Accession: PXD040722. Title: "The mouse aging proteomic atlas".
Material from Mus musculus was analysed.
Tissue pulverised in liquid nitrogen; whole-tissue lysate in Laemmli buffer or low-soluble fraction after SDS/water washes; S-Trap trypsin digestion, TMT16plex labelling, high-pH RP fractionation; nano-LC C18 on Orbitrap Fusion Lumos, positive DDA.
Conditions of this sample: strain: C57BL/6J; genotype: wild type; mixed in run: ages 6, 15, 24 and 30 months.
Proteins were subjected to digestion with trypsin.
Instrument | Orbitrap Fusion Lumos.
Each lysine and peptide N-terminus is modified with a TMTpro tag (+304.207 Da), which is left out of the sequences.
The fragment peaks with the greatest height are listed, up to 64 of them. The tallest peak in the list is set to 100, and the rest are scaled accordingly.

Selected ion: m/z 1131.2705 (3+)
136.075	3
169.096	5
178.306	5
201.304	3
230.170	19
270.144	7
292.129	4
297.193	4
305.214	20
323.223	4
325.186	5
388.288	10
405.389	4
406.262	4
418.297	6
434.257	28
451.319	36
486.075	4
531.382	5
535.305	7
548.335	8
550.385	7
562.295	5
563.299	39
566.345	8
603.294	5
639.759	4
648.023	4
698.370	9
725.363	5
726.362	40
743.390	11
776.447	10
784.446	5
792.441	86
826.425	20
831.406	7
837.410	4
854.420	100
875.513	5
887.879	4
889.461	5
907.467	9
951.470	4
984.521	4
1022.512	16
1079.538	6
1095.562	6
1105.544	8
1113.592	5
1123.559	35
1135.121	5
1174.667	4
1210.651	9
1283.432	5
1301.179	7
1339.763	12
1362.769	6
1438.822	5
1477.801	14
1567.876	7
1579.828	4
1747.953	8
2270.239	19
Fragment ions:
y1: 451.32
y2: 566.35
y4: 792.44
y5: 907.47
y6: 1339.76
y7: 1438.82
y8: 1567.88
y8(2+): 784.45
y15(2+): 1135.12
b1: 434.26
b2: 563.30
b3: 726.36
b4: 854.42
b5: 951.47
b6: 1022.51
b7: 1123.56
y2-H2O: 548.34
y5-H2O: 889.46
b7-H2O: 1105.54
a1: 406.26
a2: 535.31
a3: 698.37
a4: 826.43
a7: 1095.56
internal PA: 169.10
internal PAT: 270.14
internal YQ: 292.13
internal PGLG: 325.19
internal PGLGMF: 603.29
internal EVKD: 776.45
imm. Y: 136.08
intact tag: 305.21
Leading candidate: EEYQPATPGLGMFVEVKDPEDK
Est. probability: 99%
Competing matches: none close
Mods: only the fixed ones
Molecular formula: C134[13C]21H242N28[15N]6O47S
Explained intensity: 73%
Bonds covered: 14 of 21
Taxon: Mus musculus
Observed mass: 3390.790 Da
Order taken from the database: P8-V14, P19-E20